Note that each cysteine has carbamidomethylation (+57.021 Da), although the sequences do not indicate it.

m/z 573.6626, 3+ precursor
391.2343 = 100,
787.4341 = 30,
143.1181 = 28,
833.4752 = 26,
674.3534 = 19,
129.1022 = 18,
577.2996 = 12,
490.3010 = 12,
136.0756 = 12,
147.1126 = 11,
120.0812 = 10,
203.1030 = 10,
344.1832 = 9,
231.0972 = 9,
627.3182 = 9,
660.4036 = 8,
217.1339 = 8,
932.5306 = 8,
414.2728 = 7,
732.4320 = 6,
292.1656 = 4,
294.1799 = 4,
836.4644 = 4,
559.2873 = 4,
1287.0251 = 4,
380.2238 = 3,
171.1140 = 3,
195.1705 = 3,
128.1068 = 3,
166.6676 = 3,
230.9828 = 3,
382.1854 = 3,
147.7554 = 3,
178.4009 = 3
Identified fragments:
| m/z | ion |
|---|---|
| 120.0812 | imm F |
| 129.1022 | y1-H2O |
| 136.0756 | imm Y |
| 143.1181 | a2 |
| 147.1126 | y1 |
| 171.1140 | b2 |
| 203.1030 | internal-TE-CO |
| 231.0972 | internal-TE |
| 292.1656 | internal-YK |
| 294.1799 | y2 |
| 344.1832 | internal-TEI |
| 391.2343 | y3 |
| 490.3010 | y4 |
| 559.2873 | b5-H2O |
| 577.2996 | b5 |
| 674.3534 | b6 |
| 732.4320 | y6 |
| 787.4341 | b7 |
| 833.4752 | y7 |
| 932.5306 | y8 |
Peptide call: GIYKDPIVTEIVPFK
Assignment confidence: 99%
Modifications: none
Chemical formula: C83H131N17O22
Calculated monoisotopic mass: 1717.9655 Da
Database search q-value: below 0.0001
Organism: Nitrososphaera viennensis
Measured neutral mass: 1717.966 Da
Order taken from the database: G1-I2, Y3-D5, E10-I11

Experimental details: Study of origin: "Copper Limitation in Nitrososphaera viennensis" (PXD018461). Sample species: Nitrososphaera viennensis EN76. Recorded for this sample: strain: EN76; material: cells; treatment: copper limitation (TETA chelator); time: 13 days; extract: TRIzol protein extract. Proteins were subjected to digestion with trypsin. The experiment used Q Exactive Plus as its mass spectrometer. Peaks come from MaxQuant's processed lists, in which most multiply charged fragments are given as 1+.